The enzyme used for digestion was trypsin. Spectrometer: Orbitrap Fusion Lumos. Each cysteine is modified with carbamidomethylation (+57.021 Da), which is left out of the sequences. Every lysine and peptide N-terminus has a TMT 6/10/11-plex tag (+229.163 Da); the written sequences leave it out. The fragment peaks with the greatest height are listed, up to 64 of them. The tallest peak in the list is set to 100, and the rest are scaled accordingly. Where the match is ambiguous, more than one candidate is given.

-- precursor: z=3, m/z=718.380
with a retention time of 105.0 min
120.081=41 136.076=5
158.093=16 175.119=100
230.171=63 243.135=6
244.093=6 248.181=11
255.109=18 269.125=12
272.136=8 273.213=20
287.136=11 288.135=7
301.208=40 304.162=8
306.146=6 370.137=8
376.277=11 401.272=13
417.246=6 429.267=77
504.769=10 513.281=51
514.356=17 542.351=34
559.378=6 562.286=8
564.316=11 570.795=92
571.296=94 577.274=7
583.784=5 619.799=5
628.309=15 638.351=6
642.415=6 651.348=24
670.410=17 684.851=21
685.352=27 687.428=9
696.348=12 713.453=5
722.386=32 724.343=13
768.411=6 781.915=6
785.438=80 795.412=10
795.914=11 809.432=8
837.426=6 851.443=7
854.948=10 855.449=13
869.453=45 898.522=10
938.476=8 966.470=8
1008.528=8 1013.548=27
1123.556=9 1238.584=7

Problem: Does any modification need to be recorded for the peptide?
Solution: Yes - deamidation on N7.

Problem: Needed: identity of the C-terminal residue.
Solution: Residue: arginine (R).

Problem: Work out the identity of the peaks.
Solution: 175.119 y1 +R, 304.162 y2 +E, 417.246 y3 +I, 564.316 y4 +F, 651.348 y5 +S, 722.386 y6 +A, 869.453 y7 +F, 513.281 y8^2+ +R, 570.795 y9^2+ +D, 628.309 y10^2+ +N(deam), 684.851 y11^2+ +L, 301.208 b1 +A, 429.267 b2 +Q, 542.351 b3 +L, 670.410 b4 +Q, 785.438 b5 +D, 898.522 b6 +L, 1013.548 b7 +N(deam), 795.412 b12^2+, 158.093 y1-NH3, 287.136 y2-NH3, 851.443 y7-H2O, 1008.528 y8-NH3, 504.769 y8-NH3^2+, 1123.556 y9-NH3, 562.286 y9-NH3^2+, 1238.584 y10-NH3, 619.799 y10-NH3^2+, 768.411 b5-NH3, 273.213 a1, 401.272 a2, 514.356 a3, 642.415 a4, 243.135 int. IE, 244.093 int. QD, 272.136 int. DR, 288.135 int. FAS-H2O, 306.146 int. FAS, 120.081 imm. F, 230.171 whole tag, 571.296 y9^2+ isotope, 685.352 y11^2+ isotope, 795.914 b12^2+ isotope

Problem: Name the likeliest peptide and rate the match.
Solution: AQLQDLN(deam)DRFASFIER
Chance of being right: 0.99

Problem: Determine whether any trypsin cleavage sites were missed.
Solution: Missed cleavages: 1; C-terminal to R9.

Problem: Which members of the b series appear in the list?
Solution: b1, b2, b3, b4, b5, b6, b7 and b12.

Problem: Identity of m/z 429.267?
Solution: Ion b2 is the peak at m/z 429.267: the first 2 residues (AQ), charge 1+.

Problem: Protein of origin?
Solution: Neurofilament light polypeptide (Nefl, P08551), residues 92 to 107.